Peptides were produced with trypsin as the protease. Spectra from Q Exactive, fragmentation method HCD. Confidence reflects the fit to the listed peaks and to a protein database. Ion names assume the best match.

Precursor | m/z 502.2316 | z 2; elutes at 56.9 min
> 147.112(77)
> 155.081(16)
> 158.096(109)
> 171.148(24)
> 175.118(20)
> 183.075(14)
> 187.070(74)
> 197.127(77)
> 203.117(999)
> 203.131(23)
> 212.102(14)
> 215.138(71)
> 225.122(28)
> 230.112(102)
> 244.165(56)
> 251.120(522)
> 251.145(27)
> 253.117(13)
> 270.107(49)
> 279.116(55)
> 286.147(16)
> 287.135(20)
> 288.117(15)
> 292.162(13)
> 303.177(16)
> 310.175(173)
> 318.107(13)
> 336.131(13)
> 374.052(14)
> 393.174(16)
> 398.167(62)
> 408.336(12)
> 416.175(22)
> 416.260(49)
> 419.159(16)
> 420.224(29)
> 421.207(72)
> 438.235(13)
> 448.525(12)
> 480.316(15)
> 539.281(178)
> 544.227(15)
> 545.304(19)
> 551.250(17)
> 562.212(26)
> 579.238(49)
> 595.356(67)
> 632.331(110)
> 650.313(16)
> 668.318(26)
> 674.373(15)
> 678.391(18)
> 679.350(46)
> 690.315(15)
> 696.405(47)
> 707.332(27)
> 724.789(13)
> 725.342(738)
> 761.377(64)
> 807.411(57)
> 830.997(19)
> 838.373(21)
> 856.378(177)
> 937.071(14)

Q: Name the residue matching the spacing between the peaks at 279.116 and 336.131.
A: The gap comes to 57.015. The residue that fits is glycine (G), residue mass 57.021.

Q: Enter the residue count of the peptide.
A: Peptide length = 8 residues.

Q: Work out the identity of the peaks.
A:
147.112  y1
310.175  y2
438.235  y3
539.281  y4
668.318  y5
725.342  y6
856.378  y7
279.116  b2
336.131  b3
292.162  y2-H2O
420.224  y3-H2O
421.207  y3-NH3
650.313  y5-H2O
707.332  y6-H2O
838.373  y7-H2O
251.120  a2
187.070  GE internal
212.102  TQ-H2O internal
230.112  TQ internal
270.107  GET-H2O internal
288.117  GET internal
393.174  TQY internal
416.175  GETQ internal
419.159  MGET internal

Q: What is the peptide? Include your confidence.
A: FMGETQYK
Probability correct: 99%

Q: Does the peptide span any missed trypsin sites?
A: Count: 0.

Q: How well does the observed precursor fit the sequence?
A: Taking 502.2313 as the calculated m/z, the error equals +0.6 ppm.

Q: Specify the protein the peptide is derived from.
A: A-type ATP synthase subunit C (atpC, R9T6Y3, Methanomassiliicoccus intestinalis), residues 46 to 53; it is shared, with other genes numbering 1.

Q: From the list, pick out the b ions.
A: b2 and b3.